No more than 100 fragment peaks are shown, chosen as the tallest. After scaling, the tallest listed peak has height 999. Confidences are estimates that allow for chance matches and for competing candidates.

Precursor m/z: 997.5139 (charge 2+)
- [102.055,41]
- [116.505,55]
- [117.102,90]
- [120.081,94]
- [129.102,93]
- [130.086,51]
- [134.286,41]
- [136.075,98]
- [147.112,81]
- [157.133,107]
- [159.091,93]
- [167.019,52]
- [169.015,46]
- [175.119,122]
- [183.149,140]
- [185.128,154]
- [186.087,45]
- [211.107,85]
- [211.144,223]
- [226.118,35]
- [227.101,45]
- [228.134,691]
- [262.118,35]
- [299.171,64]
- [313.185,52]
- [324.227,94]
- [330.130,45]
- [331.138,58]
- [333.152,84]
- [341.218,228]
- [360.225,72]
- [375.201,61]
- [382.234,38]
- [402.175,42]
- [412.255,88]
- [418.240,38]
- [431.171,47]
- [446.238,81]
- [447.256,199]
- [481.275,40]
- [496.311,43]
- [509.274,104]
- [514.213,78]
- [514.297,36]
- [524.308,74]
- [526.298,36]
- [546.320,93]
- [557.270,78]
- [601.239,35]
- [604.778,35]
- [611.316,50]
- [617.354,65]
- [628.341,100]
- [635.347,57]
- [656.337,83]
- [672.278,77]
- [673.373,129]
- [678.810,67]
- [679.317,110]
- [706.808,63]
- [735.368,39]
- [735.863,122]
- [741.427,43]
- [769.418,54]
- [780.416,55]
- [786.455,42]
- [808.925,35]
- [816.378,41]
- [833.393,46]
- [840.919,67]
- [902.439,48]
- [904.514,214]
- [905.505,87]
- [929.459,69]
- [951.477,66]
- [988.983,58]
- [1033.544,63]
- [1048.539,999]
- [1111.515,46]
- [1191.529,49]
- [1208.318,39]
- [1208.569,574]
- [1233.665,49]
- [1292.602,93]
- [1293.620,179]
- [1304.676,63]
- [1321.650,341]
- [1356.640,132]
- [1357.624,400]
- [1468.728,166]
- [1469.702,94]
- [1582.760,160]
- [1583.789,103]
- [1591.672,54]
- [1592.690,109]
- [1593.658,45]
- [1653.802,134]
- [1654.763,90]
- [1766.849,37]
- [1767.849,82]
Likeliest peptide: VQIANFLC(+57.02)PGNYAVSGGVK - 0.99
Elemental formula: C89H140N24O26S; Theoretical neutral mass: 1993.0091 Da; Precursor error: +2.1 ppm; Measured neutral mass: 1993.013 Da; Order not fixed by the main ion series: V1-Q2, G10-N11, G16-V18
Explained peaks:
mz,ion
120.08,immonium F
129.10,y1-H2O
130.09,y1-NH3
136.08,immonium Y
147.11,y1
157.13,IA-CO internal
185.13,IA internal
186.09,AN internal
211.11,b2-NH3
228.13,b2
262.12,NF internal
299.17,IAN internal
313.19,QIA internal
333.15,ANF internal
341.22,b3
360.23,y4
375.20,NFL internal
412.26,b4
446.24,IANF internal
447.26,y5
509.27,b5-NH3
526.30,b5
546.32,y6
617.35,y7
656.34,b6-NH3
673.37,b6
769.42,b7-NH3
780.42,y8
786.46,b7
929.46,b8-NH3
951.48,y10
988.98,parent-NH3++
1048.54,y11
1191.53,y12-NH3
1208.57,y12
1321.65,y13
1468.73,y14
1582.76,y15
1653.80,y16

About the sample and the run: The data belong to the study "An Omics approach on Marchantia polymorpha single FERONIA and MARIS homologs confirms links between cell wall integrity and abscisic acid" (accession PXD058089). Organism(s): Marchantia polymorpha. The sample: run type: fraction series; material: thallus with rhizoids; pooled conditions: Tak-1, Tak-2, Mpfer-1, Mpmri-1; extract: strong cation exchange fractionation; fraction: SCX fraction 8. Protease: trypsin. Instrument: Q Exactive Plus (fragmentation by HCD).